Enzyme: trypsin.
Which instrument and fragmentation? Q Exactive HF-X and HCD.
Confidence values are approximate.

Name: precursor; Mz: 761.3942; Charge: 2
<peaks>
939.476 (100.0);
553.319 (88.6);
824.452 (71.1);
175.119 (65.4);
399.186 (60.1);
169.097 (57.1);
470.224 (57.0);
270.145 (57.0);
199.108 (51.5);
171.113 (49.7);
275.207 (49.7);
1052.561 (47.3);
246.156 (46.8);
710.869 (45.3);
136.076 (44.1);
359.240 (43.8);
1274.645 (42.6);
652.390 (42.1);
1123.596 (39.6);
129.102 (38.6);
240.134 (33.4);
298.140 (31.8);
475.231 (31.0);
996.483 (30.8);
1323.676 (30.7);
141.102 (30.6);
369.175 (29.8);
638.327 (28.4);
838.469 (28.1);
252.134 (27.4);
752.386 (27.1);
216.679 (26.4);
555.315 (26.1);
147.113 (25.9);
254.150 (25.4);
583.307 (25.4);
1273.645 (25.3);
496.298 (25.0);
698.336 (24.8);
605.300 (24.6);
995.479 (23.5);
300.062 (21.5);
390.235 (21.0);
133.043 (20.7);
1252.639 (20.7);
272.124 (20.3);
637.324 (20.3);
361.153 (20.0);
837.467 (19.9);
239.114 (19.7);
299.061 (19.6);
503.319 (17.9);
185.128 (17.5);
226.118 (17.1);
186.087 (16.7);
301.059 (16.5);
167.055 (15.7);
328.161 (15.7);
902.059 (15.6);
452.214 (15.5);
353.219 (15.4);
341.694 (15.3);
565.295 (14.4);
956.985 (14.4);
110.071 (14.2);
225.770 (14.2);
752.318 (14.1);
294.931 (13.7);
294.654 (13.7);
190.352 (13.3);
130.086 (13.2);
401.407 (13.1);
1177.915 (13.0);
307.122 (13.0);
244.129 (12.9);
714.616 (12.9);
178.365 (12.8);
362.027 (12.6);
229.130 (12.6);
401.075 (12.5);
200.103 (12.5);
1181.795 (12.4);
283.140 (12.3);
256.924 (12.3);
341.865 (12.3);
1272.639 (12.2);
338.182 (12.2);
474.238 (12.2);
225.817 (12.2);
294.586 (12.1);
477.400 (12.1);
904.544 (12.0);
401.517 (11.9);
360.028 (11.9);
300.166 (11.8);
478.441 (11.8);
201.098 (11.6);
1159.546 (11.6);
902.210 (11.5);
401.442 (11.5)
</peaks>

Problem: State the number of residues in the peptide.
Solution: Length: 14 residues.

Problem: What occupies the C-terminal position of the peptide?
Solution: Lysine, symbol K.

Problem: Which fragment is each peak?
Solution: 147.113 = y1 +K | 275.207 = y2 +K | 390.235 = y3 +D | 503.319 = y4 +I | 824.452 = y7 +GTY | 939.476 = y8 +N[Deamidated] | 1052.561 = y9 +I | 1123.596 = y10 +A | 1252.639 = y11 +E | 1323.676 = y12 +A | 710.869 = y13++ +P | 199.108 = b2 +TP | 270.145 = b3 +A | 399.186 = b4 +E | 470.224 = b5 +A | 583.307 = b6 +I | 698.336 = b7 +N[Deamidated] | 129.102 = y1-H2O | 130.086 = y1-NH3 | 252.134 = b3-H2O | 452.214 = b5-H2O | 565.295 = b6-H2O | 171.113 = a2 | 555.315 = a6 | 752.386 = prec-H2O++ | 272.124 = internal-AEA | 298.140 = internal-PAE | 369.175 = internal-PAEA | 136.076 = Imm-Y

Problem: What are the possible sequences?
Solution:
* TPAEAIN[Deamidated]GTYIDKK: 99%

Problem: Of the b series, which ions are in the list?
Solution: b2, b3, b4, b5, b6 and b7.

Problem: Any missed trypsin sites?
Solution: 1 missed, following K13.